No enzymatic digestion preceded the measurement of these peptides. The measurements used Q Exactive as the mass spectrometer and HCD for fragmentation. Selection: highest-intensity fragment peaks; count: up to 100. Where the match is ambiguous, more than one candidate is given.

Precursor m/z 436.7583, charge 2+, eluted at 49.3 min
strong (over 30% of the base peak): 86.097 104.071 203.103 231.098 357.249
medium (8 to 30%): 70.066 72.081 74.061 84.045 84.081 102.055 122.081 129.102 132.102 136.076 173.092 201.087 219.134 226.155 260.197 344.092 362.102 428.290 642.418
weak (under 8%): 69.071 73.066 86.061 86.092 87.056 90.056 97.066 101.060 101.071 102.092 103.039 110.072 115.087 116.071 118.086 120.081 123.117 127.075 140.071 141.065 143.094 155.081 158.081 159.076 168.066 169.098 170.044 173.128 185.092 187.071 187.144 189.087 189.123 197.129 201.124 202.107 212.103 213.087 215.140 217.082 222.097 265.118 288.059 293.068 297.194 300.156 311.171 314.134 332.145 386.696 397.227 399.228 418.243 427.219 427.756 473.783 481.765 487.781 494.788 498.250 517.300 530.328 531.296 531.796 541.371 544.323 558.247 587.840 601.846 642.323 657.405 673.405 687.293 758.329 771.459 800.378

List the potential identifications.
TETIAPKI
Estimated probability: 99%

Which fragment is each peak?
70.066 is immonium P, 74.061 is a1+, 84.045 is immonium E-H2O, 84.081 is immonium K-NH3, 86.097 is immonium L/I, 102.055 is immonium E, 132.102 is y1+, 169.098 is internal AP, 187.144 is internal TI-CO, 197.129 is internal TI-H2O, 203.103 is a2+, 213.087 is b2-H2O+, 215.140 is internal TI, 226.155 is internal PK, 231.098 is b2+, 260.197 is y2+, 297.194 is internal APK, 314.134 is b3-H2O+, 332.145 is b3+, 357.249 is y3+, 427.219 is b4-H2O+, 427.756 is precursor-H2O++, 428.290 is y4+, 541.371 is y5+, 642.418 is y6+, 771.459 is y7+

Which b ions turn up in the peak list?
b2 and b3.

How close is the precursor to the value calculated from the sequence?
The deviation from the calculated m/z of 436.7580 is +0.6 ppm.

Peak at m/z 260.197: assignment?
The signal at m/z 260.197 is annotated y2+: the last 2 residues (KI), charge 1+.

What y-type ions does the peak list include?
y1, y2, y3, y4, y5, y6 and y7.